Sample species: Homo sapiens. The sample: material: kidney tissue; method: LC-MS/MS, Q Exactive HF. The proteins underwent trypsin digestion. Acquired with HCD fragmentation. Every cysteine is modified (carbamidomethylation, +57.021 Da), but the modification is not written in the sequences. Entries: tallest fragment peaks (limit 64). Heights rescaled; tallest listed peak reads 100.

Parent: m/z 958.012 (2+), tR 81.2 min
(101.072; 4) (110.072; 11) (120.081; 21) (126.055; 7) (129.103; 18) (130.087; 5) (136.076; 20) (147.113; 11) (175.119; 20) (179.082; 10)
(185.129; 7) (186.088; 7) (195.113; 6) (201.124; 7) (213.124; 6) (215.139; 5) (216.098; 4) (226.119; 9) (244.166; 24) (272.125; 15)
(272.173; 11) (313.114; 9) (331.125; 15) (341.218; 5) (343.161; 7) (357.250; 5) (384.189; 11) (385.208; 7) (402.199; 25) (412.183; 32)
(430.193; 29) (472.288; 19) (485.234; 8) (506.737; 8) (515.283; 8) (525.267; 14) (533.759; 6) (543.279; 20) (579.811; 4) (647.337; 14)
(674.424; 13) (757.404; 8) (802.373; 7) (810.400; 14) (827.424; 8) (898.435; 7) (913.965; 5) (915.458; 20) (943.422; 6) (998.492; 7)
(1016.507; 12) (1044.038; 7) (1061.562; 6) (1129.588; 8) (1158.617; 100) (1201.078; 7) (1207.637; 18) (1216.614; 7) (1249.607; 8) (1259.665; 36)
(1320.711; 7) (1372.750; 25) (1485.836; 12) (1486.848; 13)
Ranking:
* SAN[+0.9840]GVILTPGNTDGFLLPK (prob. 99%)
Cleavages seen: 10 of 18
Precursor neutral mass: 1914.009 Da
Order not shown by the fragments: S1-G4, G10-D13, G14-L16
Annotated peaks: 120.08 immonium F | 129.10 y1-H2O+ | 130.09 y1-NH3+ | 147.11 y1+ | 215.14 internal LT | 216.10 internal NT | 244.17 y2+ | 272.13 internal N[+0.9840]GV | 313.11 b4-H2O+ | 331.13 b4+ | 343.16 internal AN[+0.9840]GV | 357.25 y3+ | 385.21 internal N[+0.9840]GVI | 402.20 a5+ | 412.18 b5-H2O+ | 430.19 b5+ | 515.28 a6+ | 525.27 b6-H2O+ | 543.28 b6+ | 579.81 y11++ | 674.42 y6+ | 757.40 b8+ | 1061.56 y10+ | 1158.62 y11+ | 1259.67 y12+ | 1372.75 y13+ | 1485.84 y14+ | 1486.85 y14+ isotope